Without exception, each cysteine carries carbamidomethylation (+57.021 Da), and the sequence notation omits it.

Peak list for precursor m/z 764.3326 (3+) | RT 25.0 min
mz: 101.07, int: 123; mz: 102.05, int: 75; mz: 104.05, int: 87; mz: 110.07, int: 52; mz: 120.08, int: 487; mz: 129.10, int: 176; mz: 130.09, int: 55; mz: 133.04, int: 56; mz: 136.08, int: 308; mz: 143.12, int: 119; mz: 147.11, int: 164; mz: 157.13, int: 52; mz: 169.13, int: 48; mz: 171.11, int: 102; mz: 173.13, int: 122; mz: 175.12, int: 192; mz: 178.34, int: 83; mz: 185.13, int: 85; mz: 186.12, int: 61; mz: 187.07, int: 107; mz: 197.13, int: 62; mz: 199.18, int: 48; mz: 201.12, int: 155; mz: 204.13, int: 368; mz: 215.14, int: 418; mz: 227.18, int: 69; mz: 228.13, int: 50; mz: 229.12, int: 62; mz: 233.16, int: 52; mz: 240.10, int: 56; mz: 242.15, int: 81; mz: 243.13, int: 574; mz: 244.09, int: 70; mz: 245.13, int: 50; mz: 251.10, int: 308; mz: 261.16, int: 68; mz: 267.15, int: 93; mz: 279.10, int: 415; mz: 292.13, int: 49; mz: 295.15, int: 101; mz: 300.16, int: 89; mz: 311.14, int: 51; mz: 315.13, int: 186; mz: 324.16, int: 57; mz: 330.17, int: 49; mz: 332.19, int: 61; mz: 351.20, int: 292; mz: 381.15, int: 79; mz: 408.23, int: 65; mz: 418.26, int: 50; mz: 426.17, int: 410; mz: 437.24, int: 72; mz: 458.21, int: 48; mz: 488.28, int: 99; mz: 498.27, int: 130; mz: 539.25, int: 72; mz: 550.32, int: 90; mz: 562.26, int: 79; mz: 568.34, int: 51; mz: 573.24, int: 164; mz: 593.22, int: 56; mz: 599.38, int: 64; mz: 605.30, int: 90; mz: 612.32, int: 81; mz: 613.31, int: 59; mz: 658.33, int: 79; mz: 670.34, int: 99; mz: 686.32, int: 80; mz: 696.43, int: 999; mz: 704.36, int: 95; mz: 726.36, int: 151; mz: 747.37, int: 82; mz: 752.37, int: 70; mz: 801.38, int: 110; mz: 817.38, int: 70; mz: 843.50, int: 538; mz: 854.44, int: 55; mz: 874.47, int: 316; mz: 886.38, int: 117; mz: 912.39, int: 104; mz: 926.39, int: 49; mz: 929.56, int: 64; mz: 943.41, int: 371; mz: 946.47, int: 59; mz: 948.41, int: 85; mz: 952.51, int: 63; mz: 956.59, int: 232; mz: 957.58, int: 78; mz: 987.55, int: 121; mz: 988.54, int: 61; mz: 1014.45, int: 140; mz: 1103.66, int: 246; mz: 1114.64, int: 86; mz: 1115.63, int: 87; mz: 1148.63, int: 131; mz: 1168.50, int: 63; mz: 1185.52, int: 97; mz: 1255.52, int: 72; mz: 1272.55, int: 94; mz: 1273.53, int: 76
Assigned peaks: 101.07 = Q immonium, 102.05 = E immonium, 104.05 = M immonium, 120.08 = F immonium, 129.10 = y1-H2O, 130.09 = y1-NH3, 133.04 = C(cam) immonium, 147.11 = y1, 186.12 = y2-H2O, 204.13 = y2, 215.14 = a2, 243.13 = b2, 300.16 = int. EIG, 315.13 = int. GEQ, 351.20 = y3, 498.27 = y4, 612.32 = y5, 670.34 = b6, 726.36 = y6, 817.38 = b7, 886.38 = y7, 926.39 = y8-NH3, 943.41 = y8, 948.41 = b8, 1014.45 = y9, 1168.50 = y11-NH3, 1185.52 = y11, 1255.52 = y12-NH3, 1272.55 = y12
Possible sequences:
#1 LEIGEQM[Oxidation]MASGNAGCNNFFGK (0.55)
#2 LEIGEQMM[Oxidation]ASGNAGCNNFFGK (0.45)
From protein: Heat shock protein HslJ (VC_1663, Q9KRH9); Residues: 61-81; Organism: Vibrio cholerae; Precursor neutral mass: 2289.976 Da

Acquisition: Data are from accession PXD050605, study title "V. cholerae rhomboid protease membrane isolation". Source organism: Vibrio cholerae O1 biovar El Tor str. N16961. Experimental condition: strain: N16961; material: membrane fraction; fraction: gel band 10. Digestion: trypsin. What were the spectra measured on? Orbitrap Fusion Lumos.